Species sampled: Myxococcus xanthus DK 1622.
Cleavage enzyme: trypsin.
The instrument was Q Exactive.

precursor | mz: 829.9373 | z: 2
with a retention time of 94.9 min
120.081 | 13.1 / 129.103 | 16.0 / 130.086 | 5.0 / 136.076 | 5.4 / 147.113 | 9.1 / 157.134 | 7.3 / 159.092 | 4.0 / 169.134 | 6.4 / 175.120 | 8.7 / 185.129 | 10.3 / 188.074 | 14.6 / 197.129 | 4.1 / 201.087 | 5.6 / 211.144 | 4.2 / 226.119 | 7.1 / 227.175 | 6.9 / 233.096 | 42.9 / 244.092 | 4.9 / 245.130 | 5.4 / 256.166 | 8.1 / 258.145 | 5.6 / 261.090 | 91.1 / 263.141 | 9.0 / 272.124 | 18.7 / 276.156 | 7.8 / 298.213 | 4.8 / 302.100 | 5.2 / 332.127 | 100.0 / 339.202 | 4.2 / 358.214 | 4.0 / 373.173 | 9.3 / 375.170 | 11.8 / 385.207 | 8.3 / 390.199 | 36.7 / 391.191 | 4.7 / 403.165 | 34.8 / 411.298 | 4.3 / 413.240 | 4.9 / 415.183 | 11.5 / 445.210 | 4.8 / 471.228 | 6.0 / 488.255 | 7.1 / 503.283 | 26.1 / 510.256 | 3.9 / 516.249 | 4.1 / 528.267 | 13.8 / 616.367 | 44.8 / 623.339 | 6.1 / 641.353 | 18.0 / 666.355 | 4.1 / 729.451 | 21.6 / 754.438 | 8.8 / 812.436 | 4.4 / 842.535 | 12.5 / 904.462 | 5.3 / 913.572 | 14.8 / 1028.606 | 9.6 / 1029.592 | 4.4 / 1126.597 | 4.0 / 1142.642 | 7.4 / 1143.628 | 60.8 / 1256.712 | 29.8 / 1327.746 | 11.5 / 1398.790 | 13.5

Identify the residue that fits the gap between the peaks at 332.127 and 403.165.
Taking the difference yields 71.038, in agreement with alanine (A), residue mass 71.037.

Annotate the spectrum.
147.113 (y1+), 276.156 (y2+), 390.199 (y3+), 503.283 (y4+), 616.367 (y5+), 729.451 (y6+), 842.535 (y7+), 913.572 (y8+), 1028.606 (y9+), 1143.628 (y10+), 1256.712 (y11+), 1327.746 (y12+), 1398.790 (y13+), 261.090 (b2+), 332.127 (b3+), 403.165 (b4+), 516.249 (b5+), 129.103 (y1-H2O+), 130.086 (y1-NH3+), 258.145 (y2-H2O+), 373.173 (y3-NH3+), 1126.597 (y10-NH3+), 233.096 (a2+), 375.170 (a4+), 488.255 (a5+), 157.134 (int. AL-CO), 185.129 (int. AL), 201.087 (int. EA), 227.175 (int. LI), 244.092 (int. NE), 256.166 (int. AAL), 272.124 (int. EAA), 298.213 (int. ALI), 302.100 (int. N[+0.9840]DA), 385.207 (int. EAAL), 411.298 (int. ALIL), 413.240 (int. DALI), 415.183 (int. ALN[+0.9840]D)

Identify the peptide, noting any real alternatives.
MEAALN[+0.9840]DALILINEK - 0.95